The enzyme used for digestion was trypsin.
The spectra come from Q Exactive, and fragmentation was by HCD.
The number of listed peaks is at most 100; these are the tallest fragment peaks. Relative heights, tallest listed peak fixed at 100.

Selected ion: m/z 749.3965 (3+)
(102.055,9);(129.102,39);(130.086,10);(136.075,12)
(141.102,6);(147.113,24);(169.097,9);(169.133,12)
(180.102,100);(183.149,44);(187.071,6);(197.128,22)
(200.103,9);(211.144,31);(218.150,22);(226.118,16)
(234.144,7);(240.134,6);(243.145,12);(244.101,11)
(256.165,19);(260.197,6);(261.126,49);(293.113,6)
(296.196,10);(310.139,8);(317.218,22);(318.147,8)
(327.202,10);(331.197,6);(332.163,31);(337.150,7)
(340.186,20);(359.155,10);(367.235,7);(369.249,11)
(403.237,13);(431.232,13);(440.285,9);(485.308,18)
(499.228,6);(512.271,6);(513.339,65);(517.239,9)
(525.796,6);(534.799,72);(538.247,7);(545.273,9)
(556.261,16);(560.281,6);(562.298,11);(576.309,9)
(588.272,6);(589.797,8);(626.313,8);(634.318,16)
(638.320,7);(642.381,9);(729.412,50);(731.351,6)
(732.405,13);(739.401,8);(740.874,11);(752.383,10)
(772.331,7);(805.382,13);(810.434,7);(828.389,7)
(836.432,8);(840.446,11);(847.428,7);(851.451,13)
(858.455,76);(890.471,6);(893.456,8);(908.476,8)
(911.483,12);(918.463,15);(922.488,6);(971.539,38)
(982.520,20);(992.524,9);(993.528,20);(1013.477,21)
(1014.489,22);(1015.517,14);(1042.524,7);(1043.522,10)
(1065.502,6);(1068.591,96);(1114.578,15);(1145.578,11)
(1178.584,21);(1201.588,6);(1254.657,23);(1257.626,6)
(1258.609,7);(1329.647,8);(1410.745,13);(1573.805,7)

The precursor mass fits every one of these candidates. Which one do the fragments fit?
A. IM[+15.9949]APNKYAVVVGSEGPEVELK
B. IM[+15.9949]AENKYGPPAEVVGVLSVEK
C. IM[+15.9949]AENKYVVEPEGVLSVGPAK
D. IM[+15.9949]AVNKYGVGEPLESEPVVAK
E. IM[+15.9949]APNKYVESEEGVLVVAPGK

Answer: D
Matching b and y ions: 5 for A, 5 for B, 5 for C, 26 for D and 4 for E.

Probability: 99%
Ion assignments: 102.055 [E immonium], 129.102 [y1-H2O], 130.086 [y1-NH3], 136.075 [Y immonium], 147.113 [y1], 183.149 [PL-CO internal], 187.071 [GE internal], 197.128 [b2-CH4SO], 211.144 [PL internal], 218.150 [y2], 243.145 [NK internal], 261.126 [b2], 296.196 [PVV internal], 317.218 [y3], 318.147 [M[+15.9949]AV internal], 332.163 [b3], 340.186 [EPL internal], 367.235 [b4-CH4SO], 403.237 [a4], 431.232 [b4], 513.339 [y5], 525.796 [y10-H2O^2+], 534.799 [y10^2+], 545.273 [b5], 556.261 [PLESE internal], 589.797 [b11^2+], 638.320 [b12^2+], 642.381 [y6], 729.412 [y7], 836.432 [b7], 840.446 [y8-H2O], 851.451 [y16^2+], 858.455 [y8], 893.456 [b8], 908.476 [y17^2+], 971.539 [y9], 992.524 [b9], 993.528 [y19^2+], 1068.591 [y10], 1178.584 [b11], 1254.657 [y12], 1257.626 [b12-H2O], 1258.609 [b12-NH3], 1410.745 [y14], 1573.805 [y15]